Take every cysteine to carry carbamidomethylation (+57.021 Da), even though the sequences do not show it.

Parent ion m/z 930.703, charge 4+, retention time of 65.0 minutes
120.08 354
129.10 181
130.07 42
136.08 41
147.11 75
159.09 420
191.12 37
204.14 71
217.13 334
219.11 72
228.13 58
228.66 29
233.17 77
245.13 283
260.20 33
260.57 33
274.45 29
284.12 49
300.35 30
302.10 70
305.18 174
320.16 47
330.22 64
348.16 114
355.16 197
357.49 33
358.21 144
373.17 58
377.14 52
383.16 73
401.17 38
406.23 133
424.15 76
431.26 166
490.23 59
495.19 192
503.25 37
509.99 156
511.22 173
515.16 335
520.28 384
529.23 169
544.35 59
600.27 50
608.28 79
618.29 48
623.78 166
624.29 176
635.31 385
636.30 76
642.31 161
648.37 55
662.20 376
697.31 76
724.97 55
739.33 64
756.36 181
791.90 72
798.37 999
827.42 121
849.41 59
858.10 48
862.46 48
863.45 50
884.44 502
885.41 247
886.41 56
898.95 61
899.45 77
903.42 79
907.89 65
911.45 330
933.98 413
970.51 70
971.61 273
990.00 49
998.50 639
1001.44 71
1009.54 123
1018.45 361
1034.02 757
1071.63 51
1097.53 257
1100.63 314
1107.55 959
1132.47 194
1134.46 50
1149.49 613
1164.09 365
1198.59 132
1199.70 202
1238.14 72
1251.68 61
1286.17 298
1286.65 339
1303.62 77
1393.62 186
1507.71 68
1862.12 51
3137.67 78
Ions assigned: y1 +K 147.11; y2 +G 204.14; y3 +T 305.18; y4 +T 406.23; y5 +N 520.28; y6 +D 635.31; y7 +Y 798.37; y8 +L 911.45; y9 +W 1097.53; y13^2 791.90; y14^2 +A 827.42; y15^2 +N 884.44; y16^2 +V 933.98; y17^2 +E 998.50; y18^2 +A 1034.02; y19^2 +F 1107.55; y20^2 +I 1164.09; y22^2 +PF 1286.17; b3 +EGD 302.10; b4 +V 401.17; b5 +Q 529.23; b6 +L 642.31; b7 +N 756.36; b8 +F 903.42; b9 +D 1018.45; b10 +M 1149.49; b12 +PF 1393.62; y1-H2O 129.10; y5-NH3 503.25; b4-H2O 383.16; b5-H2O 511.22; b7-NH3 739.33; b8-H2O 885.41; b8-NH3 886.41; b9-NH3 1001.44; b10-NH3 1132.47; b23-NH3^2 1303.62; a4 373.17; int FA-CO 191.12; int PF-CO 217.13; int FA 219.11; int VQ 228.13; int PF 245.13; int FAE 348.16; int PFI 358.21; int LNFD 490.23; immonium F 120.08; immonium Y 136.08; immonium W 159.09
Likeliest peptide: EGDVQLNFDMPFIFAEVNADRITWLYDNTTGK
Reliability: 0.99
Intensity explained: 70% | Neutral mass: 3718.783 Da | Residues whose order the peaks leave open: E1-D3, P11-F12, D20-T23

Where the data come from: Biological source: Homo sapiens. Digestion protease: trypsin. Ions fragmented via HCD.